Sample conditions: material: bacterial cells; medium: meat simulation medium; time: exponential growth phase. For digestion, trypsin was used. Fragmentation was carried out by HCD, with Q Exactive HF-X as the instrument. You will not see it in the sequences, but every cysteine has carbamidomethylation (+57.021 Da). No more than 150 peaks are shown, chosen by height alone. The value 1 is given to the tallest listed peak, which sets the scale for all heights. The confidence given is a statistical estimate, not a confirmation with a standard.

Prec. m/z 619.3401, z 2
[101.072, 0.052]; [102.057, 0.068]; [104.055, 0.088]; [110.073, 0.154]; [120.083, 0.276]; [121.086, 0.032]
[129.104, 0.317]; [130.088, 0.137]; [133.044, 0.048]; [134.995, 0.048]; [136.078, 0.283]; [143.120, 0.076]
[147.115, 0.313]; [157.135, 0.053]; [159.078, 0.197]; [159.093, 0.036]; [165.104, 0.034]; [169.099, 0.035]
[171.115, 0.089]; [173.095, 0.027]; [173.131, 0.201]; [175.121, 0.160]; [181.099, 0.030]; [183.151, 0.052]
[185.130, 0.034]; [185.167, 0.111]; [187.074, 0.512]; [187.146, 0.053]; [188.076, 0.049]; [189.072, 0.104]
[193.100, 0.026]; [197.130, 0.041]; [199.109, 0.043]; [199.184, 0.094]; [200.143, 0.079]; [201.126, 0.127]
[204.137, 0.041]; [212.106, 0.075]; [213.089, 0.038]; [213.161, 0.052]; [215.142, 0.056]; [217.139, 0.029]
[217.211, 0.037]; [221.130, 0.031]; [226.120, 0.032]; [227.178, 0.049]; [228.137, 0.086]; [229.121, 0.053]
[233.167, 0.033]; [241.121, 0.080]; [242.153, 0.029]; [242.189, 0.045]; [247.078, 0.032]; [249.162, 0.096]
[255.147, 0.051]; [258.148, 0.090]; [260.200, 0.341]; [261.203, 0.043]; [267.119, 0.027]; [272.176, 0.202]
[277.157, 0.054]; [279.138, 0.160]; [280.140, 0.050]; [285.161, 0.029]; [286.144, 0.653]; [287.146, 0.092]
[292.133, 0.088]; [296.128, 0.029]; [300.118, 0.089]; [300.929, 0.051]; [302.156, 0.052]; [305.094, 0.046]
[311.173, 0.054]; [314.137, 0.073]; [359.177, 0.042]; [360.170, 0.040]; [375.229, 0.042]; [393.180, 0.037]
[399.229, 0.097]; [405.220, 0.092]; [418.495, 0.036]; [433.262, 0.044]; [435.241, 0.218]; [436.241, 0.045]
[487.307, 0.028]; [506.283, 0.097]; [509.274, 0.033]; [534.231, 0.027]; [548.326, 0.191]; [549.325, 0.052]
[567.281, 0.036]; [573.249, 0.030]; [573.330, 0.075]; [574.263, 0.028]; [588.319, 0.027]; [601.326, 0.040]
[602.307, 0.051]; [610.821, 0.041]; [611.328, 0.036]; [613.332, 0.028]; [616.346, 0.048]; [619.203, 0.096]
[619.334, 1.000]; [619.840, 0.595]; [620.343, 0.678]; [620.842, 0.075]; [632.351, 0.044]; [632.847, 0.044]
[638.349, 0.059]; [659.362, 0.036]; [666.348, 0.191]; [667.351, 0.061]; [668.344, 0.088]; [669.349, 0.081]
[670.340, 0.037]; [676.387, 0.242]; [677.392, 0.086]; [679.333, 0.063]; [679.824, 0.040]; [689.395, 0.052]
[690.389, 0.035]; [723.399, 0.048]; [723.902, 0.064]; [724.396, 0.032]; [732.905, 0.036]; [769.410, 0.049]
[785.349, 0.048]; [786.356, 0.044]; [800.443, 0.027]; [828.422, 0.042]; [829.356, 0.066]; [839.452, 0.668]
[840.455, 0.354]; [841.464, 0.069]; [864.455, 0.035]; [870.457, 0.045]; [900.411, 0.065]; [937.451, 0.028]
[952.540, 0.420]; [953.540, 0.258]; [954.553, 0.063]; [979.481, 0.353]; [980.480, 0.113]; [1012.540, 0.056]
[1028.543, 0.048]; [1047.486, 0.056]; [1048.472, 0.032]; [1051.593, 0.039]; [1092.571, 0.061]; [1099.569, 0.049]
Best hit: DAVIYQIYPR (prob. 0.99)
Monoisotopic mass: 1236.6503 Da
Explained intensity: 33%
Bonds covered: 8 of 9
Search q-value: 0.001
Neutral mass: 1236.666 Da
Fragment annotation: [(175.121, "y1+"), (272.176, "y2+"), (435.241, "y3+"), (548.326, "y4+"), (676.387, "y5+"), (839.452, "y6+"), (952.540, "y7+"), (187.074, "b2+"), (286.144, "b3+"), (399.229, "b4+"), (255.147, "y2-NH3+"), (659.362, "y5-NH3+"), (159.078, "a2+"), (258.148, "a3+"), (610.821, "prec-NH3++"), (405.220, "int. IYQ"), (101.072, "imm Q"), (136.078, "imm Y"), (188.076, "b2+ isotope"), (287.146, "b3+ isotope"), (436.241, "y3+ isotope"), (549.325, "y4+ isotope"), (611.328, "prec-NH3++ isotope"), (677.392, "y5+ isotope"), (840.455, "y6+ isotope"), (841.464, "y6+ 2nd isotope"), (953.540, "y7+ isotope")]